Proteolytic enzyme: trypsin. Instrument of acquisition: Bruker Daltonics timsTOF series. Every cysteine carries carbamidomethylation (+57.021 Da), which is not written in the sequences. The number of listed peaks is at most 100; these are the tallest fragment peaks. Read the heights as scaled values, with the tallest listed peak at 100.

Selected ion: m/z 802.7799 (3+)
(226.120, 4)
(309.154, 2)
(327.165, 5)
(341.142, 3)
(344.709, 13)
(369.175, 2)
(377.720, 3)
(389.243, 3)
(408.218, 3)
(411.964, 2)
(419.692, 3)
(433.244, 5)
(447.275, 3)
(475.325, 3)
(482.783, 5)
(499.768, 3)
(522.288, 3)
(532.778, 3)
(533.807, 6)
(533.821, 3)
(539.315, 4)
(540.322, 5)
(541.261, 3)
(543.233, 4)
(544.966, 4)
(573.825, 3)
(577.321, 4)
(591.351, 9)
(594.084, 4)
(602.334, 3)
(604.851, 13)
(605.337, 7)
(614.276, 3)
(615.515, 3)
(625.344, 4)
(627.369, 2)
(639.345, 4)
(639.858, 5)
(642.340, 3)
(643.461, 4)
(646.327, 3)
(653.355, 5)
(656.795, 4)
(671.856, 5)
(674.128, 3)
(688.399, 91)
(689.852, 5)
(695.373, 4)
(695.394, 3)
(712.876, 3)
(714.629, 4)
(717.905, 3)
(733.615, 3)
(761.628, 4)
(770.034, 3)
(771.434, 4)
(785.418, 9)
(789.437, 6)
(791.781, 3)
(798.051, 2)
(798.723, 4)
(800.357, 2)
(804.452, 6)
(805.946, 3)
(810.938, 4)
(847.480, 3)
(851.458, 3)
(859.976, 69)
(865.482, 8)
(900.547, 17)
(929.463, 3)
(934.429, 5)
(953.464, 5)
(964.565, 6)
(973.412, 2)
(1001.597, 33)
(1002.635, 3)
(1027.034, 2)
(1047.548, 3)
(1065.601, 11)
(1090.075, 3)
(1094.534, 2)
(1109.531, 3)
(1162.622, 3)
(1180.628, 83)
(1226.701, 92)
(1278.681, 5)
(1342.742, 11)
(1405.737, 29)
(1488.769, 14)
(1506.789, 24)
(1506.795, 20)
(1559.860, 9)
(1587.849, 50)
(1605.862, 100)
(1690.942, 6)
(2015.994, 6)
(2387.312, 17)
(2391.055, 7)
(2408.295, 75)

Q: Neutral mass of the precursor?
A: A neutral mass of 2405.318 Da follows from (m/z − 1.00728) × 3.

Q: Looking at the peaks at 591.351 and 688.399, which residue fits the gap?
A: A residue mass of 97.053, that of proline (P), matches the observed gap of 97.048.

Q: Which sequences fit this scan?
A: VKKHESGVVTDPQTVLPTTTLR - firm

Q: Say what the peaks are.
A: 226.120 [PQ internal], 309.154 [PQT-H2O internal], 327.165 [PQT internal], 344.709 [y6++], 433.244 [b8++], 482.783 [b9++], 539.315 [PQTVL internal], 591.351 [y5], 604.851 [y11-H2O++], 605.337 [b5-NH3], 639.345 [b12++], 688.399 [y6], 771.434 [y14++], 847.480 [b8-H2O], 851.458 [b16-NH3++], 859.976 [b16++], 865.482 [b8], 900.547 [y8], 964.565 [b9], 1001.597 [y9], 1065.601 [b10], 1090.075 [y20++], 1162.622 [b11-H2O], 1180.628 [b11], 1226.701 [y11], 1405.737 [b13], 1488.769 [b14-H2O], 1506.789 [b14], 1587.849 [b15-H2O], 1605.862 [b15]

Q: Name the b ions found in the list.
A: b8, b9, b10, b11, b12, b13, b14, b15 and b16.

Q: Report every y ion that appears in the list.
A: y5, y6, y8, y9, y11, y14 and y20.

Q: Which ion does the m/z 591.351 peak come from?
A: For m/z 591.351, the assignment is y5: the last 5 residues (TTTLR), charge 1+.

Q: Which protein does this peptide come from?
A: Inosine-5'-monophosphate dehydrogenase (guaB, P0ADG8, Escherichia coli), residues 86 to 107.